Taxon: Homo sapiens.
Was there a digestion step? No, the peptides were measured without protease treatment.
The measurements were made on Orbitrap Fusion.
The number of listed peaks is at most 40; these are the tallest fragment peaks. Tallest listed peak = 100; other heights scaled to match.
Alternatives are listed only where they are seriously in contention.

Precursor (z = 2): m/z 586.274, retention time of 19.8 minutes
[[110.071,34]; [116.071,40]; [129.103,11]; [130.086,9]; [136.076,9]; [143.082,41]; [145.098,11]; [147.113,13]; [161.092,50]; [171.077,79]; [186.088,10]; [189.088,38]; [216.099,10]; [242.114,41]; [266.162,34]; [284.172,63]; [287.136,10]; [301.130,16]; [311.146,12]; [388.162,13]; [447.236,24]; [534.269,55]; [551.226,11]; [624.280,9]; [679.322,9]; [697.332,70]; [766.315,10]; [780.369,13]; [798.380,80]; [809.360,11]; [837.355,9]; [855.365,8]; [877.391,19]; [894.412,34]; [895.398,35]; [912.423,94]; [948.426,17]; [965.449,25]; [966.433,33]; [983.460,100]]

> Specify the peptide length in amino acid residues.
10 amino acid residues.

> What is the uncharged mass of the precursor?
In daltons, 1170.533, from (m/z − 1.00728) × 2.

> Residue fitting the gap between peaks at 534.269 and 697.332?
The step is 163.063; tyrosine (Y) has residue mass 163.063 and matches it.

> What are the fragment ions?
147.113 is y1 +K, 284.172 is y2 +H, 447.236 is y3 +Y, 534.269 is y4 +S, 697.332 is y5 +Y, 798.380 is y6 +T, 912.423 is y7 +N, 983.460 is y8 +A, 189.088 is b2 +ST, 129.103 is y1-H2O, 130.086 is y1-NH3, 266.162 is y2-H2O, 679.322 is y5-H2O, 780.369 is y6-H2O, 894.412 is y7-H2O, 895.398 is y7-NH3, 965.449 is y8-H2O, 966.433 is y8-NH3, 171.077 is b2-H2O, 242.114 is b3-H2O, 161.092 is a2, 186.088 is internal-AN, 216.099 is internal-NT, 287.136 is internal-TAN, 301.130 is internal-YH, 388.162 is internal-SYH, 551.226 is internal-YSYH, 110.071 is imm H, 136.076 is imm Y

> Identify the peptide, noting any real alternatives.
STANTYSYHK 0.99

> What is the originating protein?
JmjC domain-containing protein 8 (JMJD8, Q96S16), residues 98 to 107.

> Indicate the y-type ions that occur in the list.
y1, y2, y3, y4, y5, y6, y7 and y8.

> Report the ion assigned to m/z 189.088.
Ion b2 is the peak at m/z 189.088: the first 2 residues (ST), charge 1+.